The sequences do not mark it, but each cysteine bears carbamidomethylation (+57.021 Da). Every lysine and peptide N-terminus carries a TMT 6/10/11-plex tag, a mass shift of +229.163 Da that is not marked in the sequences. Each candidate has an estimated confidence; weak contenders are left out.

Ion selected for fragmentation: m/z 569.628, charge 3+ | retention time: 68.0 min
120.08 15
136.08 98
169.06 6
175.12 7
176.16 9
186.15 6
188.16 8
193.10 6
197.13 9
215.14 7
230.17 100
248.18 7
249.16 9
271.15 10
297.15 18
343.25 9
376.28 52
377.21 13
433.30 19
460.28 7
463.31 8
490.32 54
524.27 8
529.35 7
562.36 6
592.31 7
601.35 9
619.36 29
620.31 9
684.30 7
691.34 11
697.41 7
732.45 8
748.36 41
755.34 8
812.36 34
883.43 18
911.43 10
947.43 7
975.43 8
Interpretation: M[Oxidation]FCAGYLEGGK [0.99]
Modifications: oxidation on M1
Molecular formula: C70[13C]8H121N15[15N]2O21S2
Theoretical neutral mass: 1705.8573 Da
Backbone bonds with an ion: 10 of 10
Taxon: Bos taurus
Stretches of unproven order: none
Explained peaks:
- 120.08: F immonium
- 136.08: Y immonium
- 230.17: whole tag
- 376.28: y1
- 377.21: b1
- 433.30: y2
- 460.28: b2-CH4SO
- 490.32: y3
- 524.27: b2
- 601.35: y4-H2O
- 619.36: y4
- 620.31: b3-CH4SO
- 684.30: b3
- 691.34: b4-CH4SO
- 732.45: y5
- 748.36: b5-CH4SO
- 755.34: b4
- 812.36: b5
- 911.43: b6-CH4SO
- 947.43: a6
- 975.43: b6

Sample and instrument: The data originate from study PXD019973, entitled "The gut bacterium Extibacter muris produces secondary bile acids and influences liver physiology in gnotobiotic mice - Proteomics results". Organism of origin: Mus musculus. Mice were colonized from birth with the minimal microbiota Oligo-MM with or without Extibacter muris and fed a low-fat or high-fat diet for eight weeks. Liver proteomes were measured by TMT-labelled untargeted proteomics to assess the effect of E. muris colonization. Sample details: material: liver. Digestion of the proteins employed trypsin. Instrument | Q Exactive HF.